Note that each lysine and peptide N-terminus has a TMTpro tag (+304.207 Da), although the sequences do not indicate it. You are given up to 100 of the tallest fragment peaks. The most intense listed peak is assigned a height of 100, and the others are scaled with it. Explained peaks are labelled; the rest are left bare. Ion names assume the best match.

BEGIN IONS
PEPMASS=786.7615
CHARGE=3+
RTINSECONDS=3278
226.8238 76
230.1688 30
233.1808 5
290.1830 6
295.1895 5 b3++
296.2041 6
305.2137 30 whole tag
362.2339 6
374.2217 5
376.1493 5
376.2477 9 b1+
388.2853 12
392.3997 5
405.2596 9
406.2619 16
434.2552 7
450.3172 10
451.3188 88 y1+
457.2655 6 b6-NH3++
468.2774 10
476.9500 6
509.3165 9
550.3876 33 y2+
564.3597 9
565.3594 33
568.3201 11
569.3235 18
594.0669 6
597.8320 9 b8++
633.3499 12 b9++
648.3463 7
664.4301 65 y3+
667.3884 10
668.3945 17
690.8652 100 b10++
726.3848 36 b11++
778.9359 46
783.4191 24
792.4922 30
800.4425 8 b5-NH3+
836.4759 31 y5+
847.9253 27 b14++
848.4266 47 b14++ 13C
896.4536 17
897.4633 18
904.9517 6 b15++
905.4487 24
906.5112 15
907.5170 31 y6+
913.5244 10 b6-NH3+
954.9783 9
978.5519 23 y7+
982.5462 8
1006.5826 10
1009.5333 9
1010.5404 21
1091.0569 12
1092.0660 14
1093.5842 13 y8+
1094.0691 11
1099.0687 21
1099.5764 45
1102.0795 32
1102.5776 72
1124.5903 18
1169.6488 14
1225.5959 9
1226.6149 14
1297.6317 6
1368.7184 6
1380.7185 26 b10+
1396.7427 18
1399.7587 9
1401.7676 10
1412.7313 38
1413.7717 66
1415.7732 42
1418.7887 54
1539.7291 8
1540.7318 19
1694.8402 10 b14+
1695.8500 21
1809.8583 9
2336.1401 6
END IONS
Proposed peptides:
1. AGRPMIYTADAAGN(+0.98)NVK, confident
PTMs: deamidation on N14 | Formula: C90[13C]14H170N24[15N]4O31S | Theoretical neutral mass: 2357.2659 Da | Protein: Tol-Pal system protein TolB (tolB, Q6MRB2) | Residues: 332-348 | Taxon: Bdellovibrio bacteriovorus | Observed mass: 2357.263 Da | Order not shown by the fragments: G2-R3, P4-T8, G13-N14

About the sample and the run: Proteolysis was carried out with trypsin. Acquisition instrument: Orbitrap Fusion Lumos.